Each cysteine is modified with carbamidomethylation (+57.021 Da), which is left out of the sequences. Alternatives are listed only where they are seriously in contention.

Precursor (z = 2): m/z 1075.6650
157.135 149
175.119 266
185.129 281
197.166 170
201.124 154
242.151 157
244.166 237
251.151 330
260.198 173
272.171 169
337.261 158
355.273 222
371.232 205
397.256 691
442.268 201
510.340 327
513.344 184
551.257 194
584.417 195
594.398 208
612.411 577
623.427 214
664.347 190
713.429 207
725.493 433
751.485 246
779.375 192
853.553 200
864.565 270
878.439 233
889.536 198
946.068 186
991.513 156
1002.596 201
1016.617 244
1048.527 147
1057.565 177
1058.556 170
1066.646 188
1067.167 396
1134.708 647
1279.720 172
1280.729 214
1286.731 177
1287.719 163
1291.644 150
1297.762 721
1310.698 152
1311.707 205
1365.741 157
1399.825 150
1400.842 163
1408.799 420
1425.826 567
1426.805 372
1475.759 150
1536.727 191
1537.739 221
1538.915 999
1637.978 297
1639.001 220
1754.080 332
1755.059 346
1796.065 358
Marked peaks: 260.198 is y2; 397.256 is y3; 510.340 is y4; 623.427 is y5; 751.485 is y6; 864.565 is y7; 1134.708 is y10; 1297.762 is y11; 1425.826 is y12; 1538.915 is y13; 1637.978 is y14; 1796.065 is y16; 355.273 is b3; 513.344 is b5; 612.411 is b6; 725.493 is b7; 853.553 is b8; 1016.617 is b9; 1286.731 is b12; 1399.825 is b13; 1754.080 is b16; 946.068 is b17++; 1002.596 is b18++; 1280.729 is y11-NH3; 1408.799 is y12-NH3; 889.536 is y16-H2O++; 337.261 is b3-H2O; 594.398 is b6-H2O; 584.417 is a6; 1066.646 is parent-H2O++; 201.124 is internal TV; 242.151 is internal IQ; 251.151 is internal LH; 371.232 is internal LGTV; 442.268 is internal TVIQ
Candidate: KLLGTVIQYGNVIQLLHLK
How sure: 99%
Modifications: none
Mass error: +7.8 ppm
Intensity explained: 65%
Protein match: Inositol 1,4,5-trisphosphate-gated calcium channel ITPR1 (ITPR1, Q14643)
Location: 109-127
Protein's organism: Homo sapiens
Measured neutral mass: 2149.315 Da

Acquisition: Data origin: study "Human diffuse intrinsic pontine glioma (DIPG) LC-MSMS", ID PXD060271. Sample origin: Homo sapiens. The sample: material: cells; extract: anti-Flag immunoprecipitation. Proteins were proteolysed with trypsin. Fragmentation: HCD; instrument: Q Exactive HF.